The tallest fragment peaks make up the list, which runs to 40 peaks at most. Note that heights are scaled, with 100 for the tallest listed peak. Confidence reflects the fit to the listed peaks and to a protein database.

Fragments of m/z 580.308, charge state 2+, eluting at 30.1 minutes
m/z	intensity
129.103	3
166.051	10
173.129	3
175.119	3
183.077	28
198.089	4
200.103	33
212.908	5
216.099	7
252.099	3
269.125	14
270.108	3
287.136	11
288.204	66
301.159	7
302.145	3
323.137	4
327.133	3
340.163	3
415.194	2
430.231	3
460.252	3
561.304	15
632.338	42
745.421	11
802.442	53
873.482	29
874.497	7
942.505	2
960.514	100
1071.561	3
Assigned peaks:
175.119: y1
288.204: y2
460.252: y4
561.304: y5
632.338: y6
745.421: y7
802.442: y8
873.482: y9
960.514: y10
200.103: b2
287.136: b3
415.194: b5
942.505: y10-H2O
183.077: b2-NH3
269.125: b3-H2O
270.108: b3-NH3
340.163: b4-H2O
198.089: internal QS-H2O
216.099: internal QS
Possible peptides:
  AQSAGIATGDLR 0.99
Modified residues: none; Calculated mass: 1158.5993 Da; Species: Brucella abortus; Neutral mass: 1158.601 Da; Order not fixed by the main ion series: A1-Q2, G9-D10

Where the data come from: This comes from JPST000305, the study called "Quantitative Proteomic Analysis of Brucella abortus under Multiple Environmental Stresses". Sample organism: Brucella abortus. The peptides come from proteins digested with trypsin. The measurements were made on Q Exactive.